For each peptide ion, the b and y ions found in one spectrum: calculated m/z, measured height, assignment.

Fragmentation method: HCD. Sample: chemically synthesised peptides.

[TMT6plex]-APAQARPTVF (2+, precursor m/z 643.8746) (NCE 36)
mz: 986.542, int: 100 y9
mz: 889.489, int: 8 y8
mz: 824.494, int: 2 b6
mz: 818.452, int: 6 y7
mz: 690.393, int: 8 y6
mz: 668.393, int: 20 b5
mz: 619.356, int: 3 y5
mz: 597.356, int: 36 b4
mz: 561.335, int: 10 b9 2+
mz: 511.801, int: 10 b8 2+
mz: 493.775, int: 3 y9 2+
mz: 469.297, int: 23 b3
mz: 463.255, int: 13 y4
mz: 461.277, int: 1 b7 2+
mz: 445.248, int: 1 y8 2+
mz: 412.751, int: 38 b6 2+
mz: 398.260, int: 3 b2
mz: 301.207, int: 98 b1
mz: 265.155, int: 7 y2
mz: 166.086, int: 4 y1

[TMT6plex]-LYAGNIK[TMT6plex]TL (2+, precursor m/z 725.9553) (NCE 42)
mz: 1108.656, int: 9 y8
mz: 945.593, int: 8 y7
mz: 874.556, int: 10 y6
mz: 861.503, int: 12 b6
mz: 817.534, int: 4 y5
mz: 748.419, int: 39 b5
mz: 703.492, int: 7 y4
mz: 660.408, int: 2 b8 2+
mz: 634.376, int: 16 b4
mz: 609.884, int: 7 b7 2+
mz: 590.407, int: 30 y3
mz: 577.355, int: 19 b3
mz: 506.318, int: 41 b2
mz: 343.254, int: 100 b1

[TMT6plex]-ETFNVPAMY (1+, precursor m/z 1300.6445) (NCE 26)
mz: 1119.571, int: 14 b8
mz: 988.530, int: 10 b7
mz: 917.493, int: 2 b6
mz: 820.440, int: 100 b5
mz: 721.372, int: 39 b4
mz: 607.329, int: 6 b3
mz: 481.212, int: 5 y4
mz: 460.260, int: 3 b2
mz: 359.213, int: 2 b1

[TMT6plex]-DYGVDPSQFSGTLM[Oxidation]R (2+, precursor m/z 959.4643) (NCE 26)
mz: 1254.578, int: 2 y11
mz: 1139.551, int: 43 y10
mz: 1091.521, int: 2 b8
mz: 779.377, int: 100 b5
mz: 664.350, int: 9 b4
mz: 565.282, int: 5 b3
mz: 508.260, int: 7 b2
mz: 345.197, int: 14 b1
mz: 175.119, int: 5 y1

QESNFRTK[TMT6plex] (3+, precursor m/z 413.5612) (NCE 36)
mz: 555.809, int: 24 y7 2+
mz: 491.288, int: 100 y6 2+
mz: 477.323, int: 53 y2
mz: 447.772, int: 33 y5 2+
mz: 432.204, int: 9 b7 2+
mz: 390.750, int: 58 y4 2+
mz: 376.276, int: 39 y1
mz: 317.216, int: 18 y3 2+